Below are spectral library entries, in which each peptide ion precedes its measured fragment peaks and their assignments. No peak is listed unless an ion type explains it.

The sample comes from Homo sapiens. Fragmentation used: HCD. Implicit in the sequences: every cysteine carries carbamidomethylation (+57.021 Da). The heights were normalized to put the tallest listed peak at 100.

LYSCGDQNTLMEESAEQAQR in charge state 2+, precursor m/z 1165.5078
133.043(7) [immonium C(cam)] 136.076(25) [immonium Y] 175.119(33) [y1] 218.060(5) [internal-CG] 220.076(4) [internal-SC-28] 243.110(4) [internal-QN] 248.070(21) [internal-SC] 249.160(38) [a2] 277.155(25) [b2] 286.152(6) [y2-17]
303.178(16) [y2] 305.092(11) [internal-SCG] 333.087(18) [internal-CGD] 346.177(6) [b3-18] 364.188(8) [b3] 374.216(32) [y3] 420.119(29) [internal-SCGD] 461.145(11) [internal-CGDQ] 485.246(5) [y4-17] 502.274(41) [y4]
631.317(23) [y5] 696.266(6) [b6] 702.355(28) [y6] 789.387(62) [y7] 900.422(7) [y8-18] 918.430(49) [y8] 1021.409(5) [b9-18] 1022.398(4) [b9-17] 1029.461(11) [y9-18] 1039.414(4) [b9]
1047.473(77) [y9] 1160.504(6) [y10-18] 1178.514(100) [y10] 1273.583(4) [y11-18] 1291.597(56) [y11] 1374.631(6) [y12-18] 1392.645(46) [y12] 1489.665(12) [y13-17] 1506.690(39) [y13] 1617.717(10) [y14-17]
1634.749(15) [y14] 1806.801(8) [y16]
Confidence: 99%